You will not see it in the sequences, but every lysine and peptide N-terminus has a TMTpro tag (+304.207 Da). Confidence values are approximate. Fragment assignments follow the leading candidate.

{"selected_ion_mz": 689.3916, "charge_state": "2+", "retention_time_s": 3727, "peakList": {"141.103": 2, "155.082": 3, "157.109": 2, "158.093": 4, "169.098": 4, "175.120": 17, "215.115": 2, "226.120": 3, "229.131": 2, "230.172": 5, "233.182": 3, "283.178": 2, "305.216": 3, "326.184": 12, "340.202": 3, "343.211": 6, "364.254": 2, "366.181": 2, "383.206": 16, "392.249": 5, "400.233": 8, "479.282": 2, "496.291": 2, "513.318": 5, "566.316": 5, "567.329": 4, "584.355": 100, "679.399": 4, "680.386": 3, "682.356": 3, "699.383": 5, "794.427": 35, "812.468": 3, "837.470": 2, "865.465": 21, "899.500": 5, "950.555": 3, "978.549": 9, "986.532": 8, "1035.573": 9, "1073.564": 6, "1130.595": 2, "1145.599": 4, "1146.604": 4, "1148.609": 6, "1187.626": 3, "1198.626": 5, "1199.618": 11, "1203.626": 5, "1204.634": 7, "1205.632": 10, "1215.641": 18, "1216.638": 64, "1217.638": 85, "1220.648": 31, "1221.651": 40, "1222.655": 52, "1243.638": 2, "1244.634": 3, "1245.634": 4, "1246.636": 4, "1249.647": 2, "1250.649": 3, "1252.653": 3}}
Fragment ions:
- y1 +R, 175.120
- y3 +PA, 343.211
- y4 +G, 400.233
- y5 +L, 513.318
- y6 +A, 584.355
- y7 +D, 699.383
- y8 +L, 812.468
- y9 +S, 899.500
- y10 +S, 986.532
- b1 +S, 392.249
- b2 +S, 479.282
- b3 +S, 566.316
- b4 +L, 679.399
- b5 +D, 794.427
- b6 +A, 865.465
- b7 +L, 978.549
- b8 +G, 1035.573
- y1-H2O, 157.109
- y1-NH3, 158.093
- y2-NH3, 229.131
- y3-NH3, 326.184
- y4-NH3, 383.206
- y5-NH3, 496.291
- y6-NH3, 567.329
- y7-NH3, 682.356
- a1, 364.254
- a6, 837.470
- a7, 950.555
- parent-H2O 2+, 680.386
- internal PA-CO, 141.103
- internal GP, 155.082
- internal PA, 169.098
- internal GPA, 226.120
- cleaved tag, 305.216
Putative peptide: SSSLDALGPAR
Probability correct: 0.99
Chemical formula: C52[13C]7H101N15[15N]2O20; Intensity explained: 44%; Residues whose order the peaks leave open: P9-A10

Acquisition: Taxon: Mus musculus. The study examines how protein solubility in mouse cerebellum changes with age, profiling soluble and insoluble (insolubilome) tissue fractions. Samples were pooled in one 18-plex TMT set, and each run is one basic pH reverse phase fraction of that pooled mix. Recorded for this sample: run type: fraction series; material: cerebellum; fraction: 64. Enzyme used for proteolysis: trypsin. These are HCD spectra acquired on Orbitrap Exploris 480.